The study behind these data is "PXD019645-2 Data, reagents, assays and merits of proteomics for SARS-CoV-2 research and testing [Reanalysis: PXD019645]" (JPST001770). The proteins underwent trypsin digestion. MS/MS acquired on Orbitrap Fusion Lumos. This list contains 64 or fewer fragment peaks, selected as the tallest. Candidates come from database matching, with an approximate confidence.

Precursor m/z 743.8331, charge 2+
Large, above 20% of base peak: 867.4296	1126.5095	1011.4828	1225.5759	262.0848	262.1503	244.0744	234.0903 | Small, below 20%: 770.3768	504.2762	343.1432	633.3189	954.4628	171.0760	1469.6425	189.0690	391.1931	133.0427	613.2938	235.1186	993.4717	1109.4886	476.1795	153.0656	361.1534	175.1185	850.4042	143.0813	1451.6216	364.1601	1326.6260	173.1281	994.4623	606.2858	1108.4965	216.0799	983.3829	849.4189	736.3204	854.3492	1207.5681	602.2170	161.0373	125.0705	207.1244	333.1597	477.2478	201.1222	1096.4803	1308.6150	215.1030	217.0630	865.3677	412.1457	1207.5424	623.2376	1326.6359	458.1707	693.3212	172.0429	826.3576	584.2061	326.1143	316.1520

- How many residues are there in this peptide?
  It has 13 residues.

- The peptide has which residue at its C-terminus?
  That is arginine (R).

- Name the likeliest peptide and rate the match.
  C[Carbamidomethyl]TVDGSPHELESR (0.99)

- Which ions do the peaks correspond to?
  - a1, 133.0427
- internal TV-CO, 173.1281
- y1, 175.1185
- internal TV, 201.1222
- internal PH-CO, 207.1244
- internal VD, 215.1030
- a2, 234.0903
- internal PH, 235.1186
- b2-H2O, 244.0744
- b2, 262.0848
- y2, 262.1503
- internal TVD, 316.1520
- a3, 333.1597
- b3-H2O, 343.1432
- b3, 361.1534
- internal PHE, 364.1601
- y3, 391.1931
- b4-H2O, 458.1707
- b4, 476.1795
- internal PHEL, 477.2478
- y4, 504.2762
- b6-H2O, 602.2170
- internal PHELE, 606.2858
- y11^2+, 613.2938
- y5, 633.3189
- internal PHELES, 693.3212
- y6, 770.3768
- y7-H2O, 849.4189
- y7-NH3, 850.4042
- b8, 854.3492
- y7, 867.4296
- y8, 954.4628
- b9, 983.3829
- y9-H2O, 993.4717
- y9-NH3, 994.4623
- y9, 1011.4828
- y10-H2O, 1108.4965
- y10-NH3, 1109.4886
- y10, 1126.5095
- y11-H2O, 1207.5681
- y11, 1225.5759
- y12-H2O, 1308.6150
- y12, 1326.6260

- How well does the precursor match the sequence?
  The calculated m/z is 743.8332, so the error is -0.1 ppm.